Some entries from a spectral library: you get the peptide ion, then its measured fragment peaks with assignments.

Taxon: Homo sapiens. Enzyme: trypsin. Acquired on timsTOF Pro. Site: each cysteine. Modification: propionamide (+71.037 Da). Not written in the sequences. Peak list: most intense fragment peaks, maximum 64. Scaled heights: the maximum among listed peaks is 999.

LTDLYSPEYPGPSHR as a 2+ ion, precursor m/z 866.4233
298.181,30
312.154,31 [b3-H2O]
316.128,33
330.167,72 [b3]
356.148,45
357.145,36
363.202,38
391.190,37
442.280,34
443.252,80 [b4]
445.250,37
447.258,74
458.247,43
469.228,119
476.280,29
493.237,34
496.264,33 [y4]
526.256,30
552.265,63
553.281,50 [y5]
560.343,81
564.272,30
570.278,117
578.320,84 [a5]
580.258,31
588.299,29 [b5-H2O]
606.317,47 [b5]
607.310,30
611.342,49
639.329,101
650.339,317 [y6]
675.339,49 [b6-H2O]
690.415,77
693.341,63 [b6]
707.339,48
717.912,90
724.422,48
726.919,999
732.314,32
743.378,50
744.368,73
783.463,221
803.500,42
810.401,50
813.387,32
813.405,34 [y7]
814.406,38
853.474,51
857.946,37
879.438,43
880.456,32
883.562,499
884.522,77
892.479,62
913.468,72
984.608,245
1006.578,33
1031.604,33
1039.494,308 [y9]
1097.688,124
1126.529,199 [y10]
1141.582,49
1226.734,138
1452.829,170
Est. probability: 0.99

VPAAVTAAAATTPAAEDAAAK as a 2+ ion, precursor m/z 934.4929
244.167,463
339.204,373 [b4]
359.158,116
369.176,146 [internal-PAAE]
410.276,158 [a5]
422.236,193
438.273,447 [b5]
442.176,217
460.186,107
483.205,98
485.190,105
511.198,126
511.290,283 [internal-PAAVTA]
512.208,115
521.312,174 [b6-H2O]
529.206,492
539.320,414 [b6]
547.219,377
548.231,112
557.295,252
592.349,225 [b7-H2O]
610.355,413 [b7]
611.368,105
653.365,287
668.257,110
681.394,515 [b8]
709.340,100
724.438,119 [a9]
729.362,137
739.347,264
741.374,122
742.382,160
752.431,574 [b9]
757.354,999
823.468,360 [b10]
828.411,101
839.928,221
843.419,588 [y9]
866.393,292
884.958,181 [y20²⁺]
908.487,124
925.467,298
925.980,230 [parent-NH3²⁺]
936.476,116
944.458,258 [y10]
1008.551,142
1045.514,470 [y11]
1047.513,105
1077.519,131
1109.547,727
1110.551,891
1116.554,365 [y12]
1118.572,100
1127.530,99
1146.630,130
1187.591,430 [y13]
1258.615,318 [y14]
1259.628,408 [y14 iso1]
1319.683,301
1320.681,499
1329.667,172 [y15]
1430.718,137 [y16]
1431.700,147
1622.733,105
Est. probability: 0.99